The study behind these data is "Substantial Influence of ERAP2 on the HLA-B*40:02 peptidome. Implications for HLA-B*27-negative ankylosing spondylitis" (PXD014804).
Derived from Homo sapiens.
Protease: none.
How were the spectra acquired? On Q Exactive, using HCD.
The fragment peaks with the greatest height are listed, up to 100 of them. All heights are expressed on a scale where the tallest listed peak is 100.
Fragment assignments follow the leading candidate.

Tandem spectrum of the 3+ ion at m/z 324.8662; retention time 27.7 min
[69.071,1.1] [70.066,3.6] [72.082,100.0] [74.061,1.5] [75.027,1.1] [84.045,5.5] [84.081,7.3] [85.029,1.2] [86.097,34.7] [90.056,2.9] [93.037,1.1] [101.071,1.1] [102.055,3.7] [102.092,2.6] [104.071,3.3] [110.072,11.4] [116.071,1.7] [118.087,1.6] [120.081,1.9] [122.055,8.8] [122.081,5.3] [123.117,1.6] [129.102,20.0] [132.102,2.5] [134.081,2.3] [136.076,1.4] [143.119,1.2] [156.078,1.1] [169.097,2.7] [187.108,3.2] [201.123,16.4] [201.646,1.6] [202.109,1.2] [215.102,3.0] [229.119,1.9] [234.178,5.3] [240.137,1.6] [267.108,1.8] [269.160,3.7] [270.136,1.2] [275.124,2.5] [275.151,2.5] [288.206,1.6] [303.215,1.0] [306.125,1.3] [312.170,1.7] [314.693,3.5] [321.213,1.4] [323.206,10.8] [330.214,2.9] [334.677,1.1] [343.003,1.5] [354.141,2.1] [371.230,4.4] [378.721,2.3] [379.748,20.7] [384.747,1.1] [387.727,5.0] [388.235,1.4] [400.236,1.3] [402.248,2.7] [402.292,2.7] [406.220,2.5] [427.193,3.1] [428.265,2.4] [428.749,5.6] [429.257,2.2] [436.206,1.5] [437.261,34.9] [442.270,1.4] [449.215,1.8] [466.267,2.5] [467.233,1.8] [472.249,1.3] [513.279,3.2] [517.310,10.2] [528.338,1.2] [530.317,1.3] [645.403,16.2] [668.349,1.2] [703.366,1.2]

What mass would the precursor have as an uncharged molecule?
Subtract 1.00728 from the m/z and multiply the result by 3: 971.577 Da.

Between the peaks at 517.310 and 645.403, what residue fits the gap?
Observed difference: 128.093. Matching residue: lysine (K). Residue mass: 128.095.

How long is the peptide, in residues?
The peptide has 8 residues.

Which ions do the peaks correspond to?
y1 (118.09), y3 2+ (201.65), y4 (517.31), y5 (645.40), y5 2+ (323.21), y6 2+ (379.75), y7 2+ (437.26), b2 (215.10), y5-NH3 2+ (314.69), y7-NH3 2+ (428.75), a2 (187.11), internal DI-CO (201.12), internal DI (229.12), imm V (72.08), imm K-NH3 (84.08), imm L/I (86.10)

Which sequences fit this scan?
VDIKDRKV
Confidence: high

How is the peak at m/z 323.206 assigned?
The peak at m/z 323.206 is assigned to y5 2+, which represents the last 5 residues (KDRKV), charge 2+.

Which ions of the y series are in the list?
y1, y3, y4, y5, y6 and y7.

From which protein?
GTP-binding nuclear protein Ran (RAN, P62826), residues 124 to 131.

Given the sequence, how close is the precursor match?
Error +0.4 ppm vs. calculated m/z 324.8661.